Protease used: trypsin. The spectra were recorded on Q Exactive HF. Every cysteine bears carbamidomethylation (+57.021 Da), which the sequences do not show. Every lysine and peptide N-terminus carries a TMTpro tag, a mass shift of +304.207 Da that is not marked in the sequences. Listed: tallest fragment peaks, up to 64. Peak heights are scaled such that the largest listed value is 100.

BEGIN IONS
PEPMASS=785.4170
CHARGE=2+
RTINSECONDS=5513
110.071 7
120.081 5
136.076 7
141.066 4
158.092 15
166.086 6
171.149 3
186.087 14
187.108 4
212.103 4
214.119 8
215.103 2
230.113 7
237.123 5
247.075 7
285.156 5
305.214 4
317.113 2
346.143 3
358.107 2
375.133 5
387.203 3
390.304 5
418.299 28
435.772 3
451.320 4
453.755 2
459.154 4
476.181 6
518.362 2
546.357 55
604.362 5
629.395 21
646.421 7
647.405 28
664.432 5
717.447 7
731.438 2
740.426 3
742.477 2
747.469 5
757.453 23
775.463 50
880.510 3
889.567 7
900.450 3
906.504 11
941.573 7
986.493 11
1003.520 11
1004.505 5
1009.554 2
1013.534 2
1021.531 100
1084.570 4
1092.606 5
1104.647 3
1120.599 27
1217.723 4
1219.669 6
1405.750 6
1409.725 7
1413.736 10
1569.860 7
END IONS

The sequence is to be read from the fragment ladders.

Precursor: m/z 785.4170; charge: 2+; neutral mass: 1568.819 Da.

Reading the b ions from the N-terminus, with a proton (1.007) as the start:
b1 418.299: +417.292 = L/I with the terminal +304.21
b2 546.357: +128.058 = Q
b3 647.405: +101.048 = T
b4 775.463: +128.058 = Q
b5 906.504: +131.041 = M
b6 1021.531: +115.027 = D
b7 1120.599: +99.068 = V
b8 1219.669: +99.070 = V
Remaining mass between the last b ion and MH+ - H2O: 332.15 = a gap of unknown composition

What the steps support is LQTQMDVV[gap 332.15]; they leave the rest open. Each L may be isoleucine.

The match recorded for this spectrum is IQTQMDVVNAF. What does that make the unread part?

332.15 = NAF (calculated 332.148)
Whole peptide: calculated 1568.819 Da, measured 1568.819.

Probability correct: 99%
Fragment ions:
  120.081 imm F
  158.092 int. NA-CO
  166.086 y1
  186.087 int. NA
  187.108 int. DV-CO
  212.103 int. QT-H2O
  214.119 int. VN
  215.103 int. DV
  230.113 int. QT
  237.123 y2
  247.075 int. MD
  285.156 int. VNA
  305.214 intact tag
  346.143 int. MDV
  375.133 int. QMD
  390.304 a1
  418.299 b1
  476.181 int. TQMD
  518.362 a2
  546.357 b2
  629.395 b3-H2O
  647.405 b3
  747.469 a4
  757.453 b4-H2O
  775.463 b4
  906.504 b5
  1003.520 b6-H2O
  1004.505 b6-NH3
  1021.531 b6
  1092.606 a7
  1120.599 b7
  1219.669 b8